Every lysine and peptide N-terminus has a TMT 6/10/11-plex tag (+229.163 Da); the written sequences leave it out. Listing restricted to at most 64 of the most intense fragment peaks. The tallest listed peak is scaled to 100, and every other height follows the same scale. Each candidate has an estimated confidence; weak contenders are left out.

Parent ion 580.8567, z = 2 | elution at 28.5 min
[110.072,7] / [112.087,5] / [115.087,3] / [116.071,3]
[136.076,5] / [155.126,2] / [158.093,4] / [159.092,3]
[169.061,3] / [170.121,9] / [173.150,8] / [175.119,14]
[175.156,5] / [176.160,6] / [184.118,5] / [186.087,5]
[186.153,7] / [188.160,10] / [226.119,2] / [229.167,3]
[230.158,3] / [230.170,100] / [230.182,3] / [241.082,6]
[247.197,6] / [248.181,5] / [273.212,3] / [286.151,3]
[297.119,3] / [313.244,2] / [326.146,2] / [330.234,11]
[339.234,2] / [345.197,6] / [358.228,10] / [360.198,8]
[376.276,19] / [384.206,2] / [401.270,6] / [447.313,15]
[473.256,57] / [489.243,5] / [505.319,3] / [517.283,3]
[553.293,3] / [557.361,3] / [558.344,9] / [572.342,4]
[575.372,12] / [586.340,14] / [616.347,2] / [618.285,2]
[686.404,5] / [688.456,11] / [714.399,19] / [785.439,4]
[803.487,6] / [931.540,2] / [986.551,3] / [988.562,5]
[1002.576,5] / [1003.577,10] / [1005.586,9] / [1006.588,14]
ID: QDAAVAK - 70% / anything else - 30%
Neutral mass: 1159.699 Da
Interpreted peaks: 376.276 y1, 447.313 y2, 688.456 y5, 803.487 y6, 358.228 b1, 473.256 b2, 714.399 b5, 785.439 b6, 330.234 a1, 686.404 a5, 572.342 p-NH3(2+), 230.170 whole tag

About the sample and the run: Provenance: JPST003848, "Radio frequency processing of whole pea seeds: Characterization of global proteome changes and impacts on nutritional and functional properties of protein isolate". The sample analysed here came from Lathyrus oleraceus subsp. oleraceus. Sample details: material: seed protein isolate. Digestion of the proteins employed trypsin. Instrument: Q Exactive; fragmentation: HCD.